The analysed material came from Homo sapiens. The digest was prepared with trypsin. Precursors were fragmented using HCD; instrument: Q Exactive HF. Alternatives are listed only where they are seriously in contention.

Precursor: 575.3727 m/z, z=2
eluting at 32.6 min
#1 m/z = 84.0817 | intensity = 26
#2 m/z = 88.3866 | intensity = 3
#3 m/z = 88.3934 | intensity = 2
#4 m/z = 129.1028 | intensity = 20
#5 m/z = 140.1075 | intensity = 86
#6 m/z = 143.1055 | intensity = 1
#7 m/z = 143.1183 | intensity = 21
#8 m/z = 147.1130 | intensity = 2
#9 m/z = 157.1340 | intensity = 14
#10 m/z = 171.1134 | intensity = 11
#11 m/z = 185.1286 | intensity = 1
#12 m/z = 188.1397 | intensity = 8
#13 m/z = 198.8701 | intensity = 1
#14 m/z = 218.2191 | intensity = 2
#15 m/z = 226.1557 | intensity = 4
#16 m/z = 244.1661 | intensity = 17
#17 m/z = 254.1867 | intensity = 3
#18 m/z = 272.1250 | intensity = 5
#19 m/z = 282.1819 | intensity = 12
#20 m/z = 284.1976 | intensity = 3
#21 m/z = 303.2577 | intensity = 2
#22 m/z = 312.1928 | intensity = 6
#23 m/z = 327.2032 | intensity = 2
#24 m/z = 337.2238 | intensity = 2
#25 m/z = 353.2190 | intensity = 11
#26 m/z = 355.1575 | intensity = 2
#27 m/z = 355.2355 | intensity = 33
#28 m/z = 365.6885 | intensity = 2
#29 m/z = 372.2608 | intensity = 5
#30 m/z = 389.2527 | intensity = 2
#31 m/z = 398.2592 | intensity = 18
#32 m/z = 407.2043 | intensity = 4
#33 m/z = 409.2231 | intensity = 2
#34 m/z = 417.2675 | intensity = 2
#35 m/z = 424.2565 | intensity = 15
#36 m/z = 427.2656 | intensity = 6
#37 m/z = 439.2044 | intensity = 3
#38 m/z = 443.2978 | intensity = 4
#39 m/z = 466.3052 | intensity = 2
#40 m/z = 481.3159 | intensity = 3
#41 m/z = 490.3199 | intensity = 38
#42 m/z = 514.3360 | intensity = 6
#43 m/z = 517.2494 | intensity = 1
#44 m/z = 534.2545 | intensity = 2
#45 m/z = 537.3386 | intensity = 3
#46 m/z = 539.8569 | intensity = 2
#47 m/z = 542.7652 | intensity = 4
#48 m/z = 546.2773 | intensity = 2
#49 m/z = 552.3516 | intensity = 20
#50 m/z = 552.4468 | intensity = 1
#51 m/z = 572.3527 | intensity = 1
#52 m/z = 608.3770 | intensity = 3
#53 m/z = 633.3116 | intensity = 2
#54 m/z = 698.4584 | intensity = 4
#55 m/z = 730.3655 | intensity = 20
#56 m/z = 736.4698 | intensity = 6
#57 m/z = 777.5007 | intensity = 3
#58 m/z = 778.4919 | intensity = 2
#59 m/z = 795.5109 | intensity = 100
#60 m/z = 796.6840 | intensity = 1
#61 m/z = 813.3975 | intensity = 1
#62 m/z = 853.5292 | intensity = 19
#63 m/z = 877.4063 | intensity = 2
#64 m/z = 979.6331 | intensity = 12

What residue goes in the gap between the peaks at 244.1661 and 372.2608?
The gap equals 128.0947 and corresponds to lysine (K), which has a residue mass of 128.0950.

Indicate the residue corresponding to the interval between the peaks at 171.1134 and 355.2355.
The distance between the peaks is 184.1221, which fits the residue mass of lysine (K) with propionylation, 184.1212.

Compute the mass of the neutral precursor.
Subtract 1.00728 from the m/z and multiply the result by 2: 1148.731 Da.

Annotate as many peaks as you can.
147.11,y1+ +K
244.17,y2+ +P
372.26,y3+ +K
443.30,y4+ +A
514.34,y5+ +A
698.46,y6+ +K(+56.03)
795.51,y7+ +P
398.26,y7++
979.63,y8+ +K(+56.03)
490.32,y8++
539.86,y9++ +V
171.11,b2+ +AV
355.24,b3+ +K(+56.03)
778.49,b7+
129.10,y1-H2O+
226.16,y2-H2O+
337.22,b3-H2O+
143.12,a2+
254.19,K(+56.03)P-CO internal
282.18,K(+56.03)P internal
284.20,VK(+56.03) internal
327.20,K(+56.03)AA internal
353.22,PK(+56.03)A internal
424.26,PK(+56.03)AA internal
466.31,K(+56.03)PK(+56.03) internal
537.34,K(+56.03)PK(+56.03)A internal
552.35,PK(+56.03)AAK internal
84.08,immonium K-NH3

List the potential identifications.
AVK(+56.03)PK(+56.03)AAKPK
Est. probability: 0.90